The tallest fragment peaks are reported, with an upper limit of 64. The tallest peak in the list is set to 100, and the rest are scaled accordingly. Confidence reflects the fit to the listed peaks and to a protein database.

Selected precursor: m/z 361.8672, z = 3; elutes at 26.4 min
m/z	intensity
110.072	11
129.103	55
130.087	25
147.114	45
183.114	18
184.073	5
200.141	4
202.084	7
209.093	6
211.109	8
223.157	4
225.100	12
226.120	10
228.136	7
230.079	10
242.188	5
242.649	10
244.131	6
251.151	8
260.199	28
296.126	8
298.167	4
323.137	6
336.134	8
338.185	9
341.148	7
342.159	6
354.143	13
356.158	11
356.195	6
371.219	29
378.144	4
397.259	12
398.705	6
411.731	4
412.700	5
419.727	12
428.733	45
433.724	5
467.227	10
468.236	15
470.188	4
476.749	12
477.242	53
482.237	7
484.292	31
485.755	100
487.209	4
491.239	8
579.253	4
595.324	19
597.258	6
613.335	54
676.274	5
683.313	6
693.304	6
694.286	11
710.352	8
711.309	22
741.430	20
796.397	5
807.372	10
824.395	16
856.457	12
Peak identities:
147.11  y1 +K
260.20  y2 +I
397.26  y3 +H
484.29  y4 +S
242.65  y4^2
613.34  y5 +E
741.43  y6 +K
371.22  y6^2
856.46  y7 +D
428.73  y7^2
485.76  y8^2 +N
228.14  b2 +LN
824.40  b7
412.70  b7^2
129.10  y1-H2O
130.09  y1-NH3
242.19  y2-H2O
595.32  y5-H2O
298.17  y5-H2O^2
419.73  y7-H2O^2
476.75  y8-H2O^2
477.24  y8-NH3^2
211.11  b2-NH3
807.37  b7-NH3
200.14  a2
796.40  a7
356.20  prec-NH3^3
202.08  internal-ND-CO
223.16  internal-HI-CO
225.10  internal-SH
230.08  internal-ND
244.13  internal-DK
251.15  internal-HI
336.13  internal-ESH-H2O
338.19  internal-SHI
354.14  internal-ESH
467.23  internal-ESHI
482.24  internal-KESH
110.07  Imm-H
Top candidate: LNDKESHIK [0.99]
Modifications: none | Chemical formula: C46H78N14O16 | Theoretical neutral mass: 1082.5720 Da | Precursor mass error: +7.1 ppm | Matched intensity: 79% | Species: Homo sapiens | Precursor neutral mass: 1082.580 Da | Order not shown by the fragments: none

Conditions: This sample is of Homo sapiens origin. The peptide ions were fragmented by HCD.